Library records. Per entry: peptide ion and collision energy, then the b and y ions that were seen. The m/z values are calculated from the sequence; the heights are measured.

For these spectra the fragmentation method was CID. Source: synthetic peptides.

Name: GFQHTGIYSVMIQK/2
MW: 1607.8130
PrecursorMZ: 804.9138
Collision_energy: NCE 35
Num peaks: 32
275.17 6 y2
333.16 5 b3
371.19 3 b7++
388.26 12 y3
452.72 3 b8++
470.21 21 b4
491.28 1 y8++
496.24 13 b9++
519.30 48 y4
570.31 23 y10++
571.26 38 b5
611.29 17 b11++
618.36 14 y5
628.28 6 b6
667.83 7 b12++
702.87 25 y12++
705.40 28 y6
731.86 11 b13++
741.37 47 b7
776.40 100 y13++
868.46 53 y7
904.43 19 b8
981.54 19 y8
991.46 10 b9
1038.57 84 y9
1090.53 42 b10
1139.61 66 y10
1221.57 26 b11
1276.67 34 y11
1334.66 40 b12
1404.73 1 y12
1462.71 17 b13

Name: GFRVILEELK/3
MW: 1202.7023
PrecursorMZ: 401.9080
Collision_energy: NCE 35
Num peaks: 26
147.11 3 y1
181.10 1 b3++
195.12 1 y3++
205.10 3 b2
230.64 2 b4++
259.64 2 y4++
260.20 11 y2
287.18 71 b5++
316.19 53 y5++
343.72 52 b6++
361.20 4 b3
372.73 6 y6++
389.24 14 y3
422.26 1 y7++
460.27 17 b4
472.76 11 b8++
500.31 34 y8++
518.28 84 y4
529.31 3 b9++
573.35 39 b5
631.37 100 y5
686.43 5 b6
744.45 2 y6
815.48 1 b7
843.52 1 y7
944.52 1 b8

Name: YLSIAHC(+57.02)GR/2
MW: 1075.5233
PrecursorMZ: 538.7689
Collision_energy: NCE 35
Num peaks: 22
175.12 1 y1
232.14 3 y2
265.12 5 y4++
277.15 18 b2
300.64 11 y5++
357.18 8 y6++
364.19 15 b3
392.17 26 y3
400.70 100 y7++
423.20 1 b7++
451.71 1 b8++
457.24 16 y8++
477.27 3 b4
529.23 69 y4
548.31 1 b5
600.27 72 y5
685.37 11 b6
713.35 21 y6
800.38 78 y7
845.40 3 b7
902.42 1 b8
913.47 1 y8

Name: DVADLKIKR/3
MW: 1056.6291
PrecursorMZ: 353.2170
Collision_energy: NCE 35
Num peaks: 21
152.11 1 y2++
175.12 1 y1
208.65 1 y3++
215.10 11 b2
272.70 1 y4++
286.14 1 b3
303.21 1 y2
321.68 1 b6++
329.24 7 y5++
378.22 1 b7++
386.76 4 y6++
401.17 1 b4
416.30 1 y3
422.27 100 y7++
442.27 1 b8++
471.81 1 y8++
544.39 1 y4
642.35 1 b6
657.48 1 y5
755.43 1 b7
772.50 1 y6

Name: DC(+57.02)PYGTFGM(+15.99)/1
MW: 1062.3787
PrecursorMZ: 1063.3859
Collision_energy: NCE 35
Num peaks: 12
370.14 2 y3
373.12 1 b3
471.19 3 y4
528.21 8 y5
536.18 1 b4
593.20 1 b5
691.28 1 y6
694.25 11 b6
788.33 100 y7
841.32 26 b7
898.34 12 b8
948.36 7 y8

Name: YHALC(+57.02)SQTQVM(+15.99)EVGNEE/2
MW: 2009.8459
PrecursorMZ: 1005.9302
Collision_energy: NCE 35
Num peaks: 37
301.13 7 b2
372.17 6 b3
391.15 3 y3
448.17 23 y4
481.21 1 b8++
485.25 6 b4
545.24 1 b9++
547.24 26 y5
594.78 1 b10++
645.28 14 b5
668.29 1 b11++
676.28 25 y6
732.31 8 b6
732.82 8 b12++
782.35 23 b13++
810.86 6 b14++
823.31 53 y7
860.37 39 b7
922.38 27 y8
924.40 26 y16++
932.40 95 b16++
961.42 23 b8
1050.44 11 y9
1089.48 45 b9
1151.49 18 y10
1188.55 86 b10
1279.55 3 y11
1335.58 40 b11
1366.58 10 y12
1464.62 34 b12
1526.61 6 y13
1563.69 100 b13
1620.71 11 b14
1639.69 1 y14
1710.73 2 y15
1734.76 2 b15
1847.79 1 y16

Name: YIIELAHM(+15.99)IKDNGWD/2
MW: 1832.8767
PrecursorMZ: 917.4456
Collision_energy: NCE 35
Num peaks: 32
277.15 10 b2
320.12 6 y2
377.15 5 y3
390.24 9 b3
424.20 5 y7++
491.19 9 y4
494.25 3 b8++
519.28 17 b4
566.25 7 y9++
606.22 13 y5
632.37 18 b5
658.31 27 y11++
672.36 20 b11++
703.40 31 b6
729.38 18 b12++
734.31 37 y6
779.37 50 y13++
840.46 43 b7
847.39 37 y7
850.93 80 b14++
987.50 36 b8
994.43 13 y8
1100.58 100 b9
1131.49 26 y9
1202.53 19 y10
1228.68 37 b10
1315.61 18 y11
1343.70 33 b11
1444.65 6 y12
1457.75 6 b12
1514.77 4 b13
1557.74 2 y13

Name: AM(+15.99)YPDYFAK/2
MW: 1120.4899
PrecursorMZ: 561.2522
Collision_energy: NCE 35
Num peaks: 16
218.15 2 y2
219.08 27 b2
365.22 3 y3
382.14 27 b3
452.22 3 y7++
479.20 1 b4
525.73 10 y8++
528.28 5 y4
594.22 3 b5
643.31 2 y5
740.36 76 y6
757.29 2 b6
903.42 100 y7
904.35 29 b7
975.39 3 b8
1050.46 1 y8

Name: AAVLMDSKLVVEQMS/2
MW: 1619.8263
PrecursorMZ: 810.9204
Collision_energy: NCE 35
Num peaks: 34
237.09 2 y2
242.15 1 b3
355.23 2 b4
365.15 11 y3
465.26 1 b9++
467.26 1 y8++
486.27 4 b5
494.19 25 y4
514.79 1 b10++
564.33 5 b11++
568.29 1 y10++
593.26 41 y5
601.30 4 b6
628.85 8 b12++
633.81 2 y11++
688.33 5 b7
690.35 8 y12++
692.33 27 y6
692.88 74 b13++
739.88 35 y13++
758.40 50 b14++
775.40 1 y14++
805.41 1 y7
816.43 3 b8
929.51 14 b9
933.51 2 y8
1020.54 4 y9
1028.58 91 b10
1127.65 100 b11
1135.57 5 y10
1256.69 32 b12
1266.61 3 y11
1379.69 1 y12
1384.75 11 b13

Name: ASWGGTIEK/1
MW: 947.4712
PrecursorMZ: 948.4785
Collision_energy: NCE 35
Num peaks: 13
276.16 1 y2
345.16 2 b3
389.24 32 y3
402.18 7 b4
459.20 3 b5
490.29 15 y4
547.31 29 y5
560.25 11 b6
604.33 82 y6
673.33 17 b7
790.41 100 y7
802.37 23 b8
877.44 16 y8